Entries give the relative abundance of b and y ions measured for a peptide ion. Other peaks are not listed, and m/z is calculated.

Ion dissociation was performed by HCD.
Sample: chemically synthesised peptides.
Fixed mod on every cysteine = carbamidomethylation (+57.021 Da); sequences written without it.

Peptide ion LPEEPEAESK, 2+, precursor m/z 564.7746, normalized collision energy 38
(147.113 110) (y1)
(211.144 140) (b2)
(234.145 460) (y2)
(330.664 70) (y6 2+)
(340.187 80) (b3)
(363.187 100) (y3)
(434.225 290) (y4)
(469.229 60) (b4)
(508.233 599) (y9 2+)
(563.267 70) (y5)
(660.320 999) (y6)
(789.362 260) (y7)
(918.405 330) (y8)
(1015.458 110) (y9)

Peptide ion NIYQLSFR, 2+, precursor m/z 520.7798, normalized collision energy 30
(175.119 30) (y1)
(228.134 150) (b2)
(322.187 20) (y2)
(391.198 40) (b3)
(407.216 20) (y6 2+)
(409.219 80) (y3)
(522.303 160) (y4)
(632.340 20) (b5)
(650.362 260) (y5)
(813.425 999) (y6)

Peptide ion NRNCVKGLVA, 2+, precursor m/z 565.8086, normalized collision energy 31
(189.123 301) (y2)
(271.151 75) (b2)
(359.229 21) (y4)
(385.194 32) (b3)
(386.698 86) (b6 2+)
(415.208 795) (b7 2+)
(471.751 870) (b8 2+)
(487.324 75) (y5)
(521.285 451) (b9 2+)
(545.225 183) (b4)
(644.293 999) (b5)
(772.388 795) (b6)
(829.410 204) (b7)
(942.494 226) (b8)